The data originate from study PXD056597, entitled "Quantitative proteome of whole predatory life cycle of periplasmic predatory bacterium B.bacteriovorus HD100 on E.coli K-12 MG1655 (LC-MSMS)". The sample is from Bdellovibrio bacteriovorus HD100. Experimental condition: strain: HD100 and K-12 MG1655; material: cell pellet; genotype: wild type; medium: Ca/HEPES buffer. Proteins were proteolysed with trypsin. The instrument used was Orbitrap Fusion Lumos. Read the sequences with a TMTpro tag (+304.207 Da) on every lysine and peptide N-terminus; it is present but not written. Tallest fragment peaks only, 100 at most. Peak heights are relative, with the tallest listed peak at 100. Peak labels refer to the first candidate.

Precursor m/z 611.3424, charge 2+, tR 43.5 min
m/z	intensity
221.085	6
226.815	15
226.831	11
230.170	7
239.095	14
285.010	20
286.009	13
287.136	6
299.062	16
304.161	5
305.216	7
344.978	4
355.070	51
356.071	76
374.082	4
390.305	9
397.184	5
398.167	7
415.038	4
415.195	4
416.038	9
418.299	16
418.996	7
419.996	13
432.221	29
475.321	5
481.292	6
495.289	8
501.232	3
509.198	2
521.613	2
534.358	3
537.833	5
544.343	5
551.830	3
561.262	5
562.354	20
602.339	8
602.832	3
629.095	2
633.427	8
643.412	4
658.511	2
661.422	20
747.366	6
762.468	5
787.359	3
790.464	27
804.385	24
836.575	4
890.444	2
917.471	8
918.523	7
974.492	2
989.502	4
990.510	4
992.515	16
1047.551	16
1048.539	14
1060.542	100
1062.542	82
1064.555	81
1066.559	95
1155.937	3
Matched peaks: {"y3": 432.221, "b5": 790.464, "y7": 804.385, "b4": 661.422, "b3": 562.354, "b1": 418.299, "a1": 390.305, "a4": 633.427, "prec-H2O(2+)": 602.339, "b6": 918.523, "tag ion": 305.216, "y2-NH3": 287.136, "y6": 747.366, "a5": 762.468, "b2": 475.321, "y4": 561.262, "b3-H2O": 544.343, "y2": 304.161, "y3-NH3": 415.195, "b4-H2O": 643.412, "a3": 534.358, "prec-NH3(2+)": 602.832, "y7-NH3": 787.359}
Hits:
1) LGSVEQER, probability 99%
Modified residues: only the fixed ones
Calculated monoisotopic mass: 1220.6686 Da
Bond coverage: 6 of 7
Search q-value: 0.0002
Organism: Bdellovibrio bacteriovorus
Measured neutral mass: 1220.670 Da
Order not shown by the fragments: E7-R8